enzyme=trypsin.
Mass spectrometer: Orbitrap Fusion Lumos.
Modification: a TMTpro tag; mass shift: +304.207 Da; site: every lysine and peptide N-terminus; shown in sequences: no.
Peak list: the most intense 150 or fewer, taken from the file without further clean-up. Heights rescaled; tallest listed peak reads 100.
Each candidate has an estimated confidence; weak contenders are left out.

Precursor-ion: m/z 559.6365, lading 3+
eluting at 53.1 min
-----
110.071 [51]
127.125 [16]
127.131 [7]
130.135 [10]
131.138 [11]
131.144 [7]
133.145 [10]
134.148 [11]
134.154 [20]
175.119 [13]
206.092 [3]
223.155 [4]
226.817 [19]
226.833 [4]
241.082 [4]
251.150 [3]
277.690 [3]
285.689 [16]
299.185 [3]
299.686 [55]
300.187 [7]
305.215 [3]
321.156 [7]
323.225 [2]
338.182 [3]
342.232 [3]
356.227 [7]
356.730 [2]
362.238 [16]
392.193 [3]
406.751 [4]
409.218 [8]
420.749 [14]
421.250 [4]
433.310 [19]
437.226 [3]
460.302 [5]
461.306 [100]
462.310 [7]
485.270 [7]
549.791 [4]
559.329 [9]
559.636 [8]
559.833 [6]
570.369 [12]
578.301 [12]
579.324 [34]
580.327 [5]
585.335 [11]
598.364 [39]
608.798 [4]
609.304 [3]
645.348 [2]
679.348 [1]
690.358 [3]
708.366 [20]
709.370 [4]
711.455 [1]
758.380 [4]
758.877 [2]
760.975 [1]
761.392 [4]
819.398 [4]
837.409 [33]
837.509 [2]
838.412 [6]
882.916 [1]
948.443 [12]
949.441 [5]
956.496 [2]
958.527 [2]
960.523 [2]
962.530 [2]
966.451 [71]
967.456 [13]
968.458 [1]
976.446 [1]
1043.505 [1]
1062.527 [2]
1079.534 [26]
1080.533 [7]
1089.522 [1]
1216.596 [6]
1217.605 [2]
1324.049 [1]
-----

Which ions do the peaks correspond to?
m/z 175.12: y1+ +R
m/z 338.18: y2+ +Y
m/z 409.22: y3+ +A
m/z 579.32: y5+ +GL
m/z 708.37: y6+ +E
m/z 837.41: y7+ +E
m/z 966.45: y8+ +E
m/z 1079.53: y9+ +I
m/z 1216.60: y10+ +H
m/z 608.80: y10++
m/z 362.24: b1+ +G
m/z 461.31: b2+ +V
m/z 598.36: b3+ +H
m/z 299.69: b3++
m/z 356.23: b4++ +I
m/z 420.75: b5++ +E
m/z 485.27: b6++ +E
m/z 549.79: b7++ +E
m/z 578.30: b8++ +G
m/z 321.16: y2-NH3+
m/z 392.19: y3-NH3+
m/z 690.36: y6-H2O+
m/z 819.40: y7-H2O+
m/z 948.44: y8-H2O+
m/z 433.31: a2+
m/z 570.37: a3+
m/z 559.64: prec+++
m/z 223.16: internal-HI-CO
m/z 251.15: internal-HI
m/z 110.07: immonium H
m/z 305.22: cleaved tag
m/z 127.13: reporter
m/z 127.13: reporter
m/z 130.14: reporter
m/z 131.14: reporter
m/z 131.14: reporter
m/z 133.15: reporter
m/z 134.15: reporter
m/z 134.15: reporter
m/z 300.19: b3++ isotope
m/z 356.73: b4++ isotope
m/z 421.25: b5++ isotope
m/z 462.31: b2+ isotope
m/z 580.33: y5+ isotope
m/z 609.30: y10++ isotope
m/z 709.37: y6+ isotope
m/z 838.41: y7+ isotope
m/z 949.44: y8-H2O+ isotope
m/z 967.46: y8+ isotope
m/z 968.46: y8+ 2nd isotope
m/z 1080.53: y9+ isotope
m/z 1217.61: y10+ isotope

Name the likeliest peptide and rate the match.
  GVHIEEEGLAYR (firm, 99%)

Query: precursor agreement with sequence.
Referenced to the computed m/z of 559.6358, the error is +1.3 ppm.

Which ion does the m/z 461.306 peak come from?
The peak at m/z 461.306 comes from b2+, that is, the first 2 residues (GV), charge 1+.